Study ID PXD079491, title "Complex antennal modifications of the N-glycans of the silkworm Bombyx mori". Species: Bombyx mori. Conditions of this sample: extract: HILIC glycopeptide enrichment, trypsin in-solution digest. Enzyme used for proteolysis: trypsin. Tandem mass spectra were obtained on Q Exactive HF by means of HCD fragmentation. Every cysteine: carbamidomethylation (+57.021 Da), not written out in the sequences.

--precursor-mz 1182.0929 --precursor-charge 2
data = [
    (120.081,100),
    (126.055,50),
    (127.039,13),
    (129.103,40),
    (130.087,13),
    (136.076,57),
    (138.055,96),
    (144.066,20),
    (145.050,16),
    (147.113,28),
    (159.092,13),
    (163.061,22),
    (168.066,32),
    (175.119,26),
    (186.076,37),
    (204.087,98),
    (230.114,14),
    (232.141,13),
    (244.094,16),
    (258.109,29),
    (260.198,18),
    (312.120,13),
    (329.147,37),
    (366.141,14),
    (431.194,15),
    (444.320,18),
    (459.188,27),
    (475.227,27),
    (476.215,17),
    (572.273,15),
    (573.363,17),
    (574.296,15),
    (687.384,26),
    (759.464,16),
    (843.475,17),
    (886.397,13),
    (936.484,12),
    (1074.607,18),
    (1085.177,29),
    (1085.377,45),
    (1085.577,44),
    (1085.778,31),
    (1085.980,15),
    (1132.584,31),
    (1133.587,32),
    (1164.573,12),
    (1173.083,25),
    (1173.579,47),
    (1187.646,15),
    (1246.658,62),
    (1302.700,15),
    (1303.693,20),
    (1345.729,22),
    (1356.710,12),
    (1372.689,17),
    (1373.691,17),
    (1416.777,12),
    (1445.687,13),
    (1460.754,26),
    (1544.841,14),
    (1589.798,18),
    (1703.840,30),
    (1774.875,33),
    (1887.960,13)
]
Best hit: QEAFLANEDVGDSLDSVEALLK 99%
Modified residues: none
Precursor mass error: +7.3 ppm
Measured neutral mass: 2362.171 Da
Order not shown by the fragments: Q1-E2, G11-D12, S13-D15, S16-V17, A19-L20
Peak identities:
147.113 y1 +K
260.198 y2 +L
444.320 y4 +AL
573.363 y5 +E
759.464 y7 +SV
1074.607 y10 +SLD
1246.658 y12 +GD
1345.729 y13 +V
1460.754 y14 +D
1589.798 y15 +E
1703.840 y16 +N
1774.875 y17 +A
1887.960 y18 +L
258.109 b2 +QE
329.147 b3 +A
476.215 b4 +F
129.103 y1-H2O
130.087 y1-NH3
312.120 b3-NH3
459.188 b4-NH3
572.273 b5-NH3
886.397 b8-NH3
230.114 a2
1173.083 precursor-H2O^2+
1173.579 precursor-NH3^2+
120.081 Imm-F